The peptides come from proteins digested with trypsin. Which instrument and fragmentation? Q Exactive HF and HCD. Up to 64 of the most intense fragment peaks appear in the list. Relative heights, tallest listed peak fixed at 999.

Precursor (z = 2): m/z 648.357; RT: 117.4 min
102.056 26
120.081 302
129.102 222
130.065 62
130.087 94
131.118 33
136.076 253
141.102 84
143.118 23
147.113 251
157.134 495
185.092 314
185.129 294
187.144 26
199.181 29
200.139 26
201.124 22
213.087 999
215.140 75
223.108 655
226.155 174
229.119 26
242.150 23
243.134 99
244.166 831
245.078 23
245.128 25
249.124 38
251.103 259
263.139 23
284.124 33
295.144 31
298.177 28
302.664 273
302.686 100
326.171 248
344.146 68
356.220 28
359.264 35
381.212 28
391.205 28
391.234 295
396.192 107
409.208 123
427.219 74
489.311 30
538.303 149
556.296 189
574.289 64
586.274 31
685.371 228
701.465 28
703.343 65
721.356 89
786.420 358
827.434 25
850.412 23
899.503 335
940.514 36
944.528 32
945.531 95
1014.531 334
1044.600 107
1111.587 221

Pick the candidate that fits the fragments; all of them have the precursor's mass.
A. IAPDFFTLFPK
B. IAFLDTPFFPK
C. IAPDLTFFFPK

C fits best. Matched b and y ion counts: 8 for A, 7 for B and 11 for C.

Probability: 0.99
Peak assignments:
| m/z | ion |
|---|---|
| 120.081 | F immonium |
| 129.102 | y1-H2O |
| 130.087 | y1-NH3 |
| 147.113 | y1 |
| 157.134 | a2 |
| 185.092 | internal PD-CO |
| 185.129 | b2 |
| 187.144 | internal LT-CO |
| 201.124 | internal DL-CO |
| 213.087 | internal PD |
| 215.140 | internal LT |
| 226.155 | y2-H2O |
| 229.119 | internal DL |
| 244.166 | y2 |
| 245.128 | internal FP |
| 249.124 | internal TF |
| 284.124 | internal APD |
| 295.144 | internal FF |
| 326.171 | internal PDL |
| 391.234 | y3 |
| 396.192 | internal TFF |
| 427.219 | internal PDLT |
| 538.303 | y4 |
| 556.296 | y9++ |
| 574.289 | internal PDLTF |
| 685.371 | y5 |
| 721.356 | internal PDLTFF |
| 786.420 | y6 |
| 899.503 | y7 |
| 1014.531 | y8 |
| 1111.587 | y9 |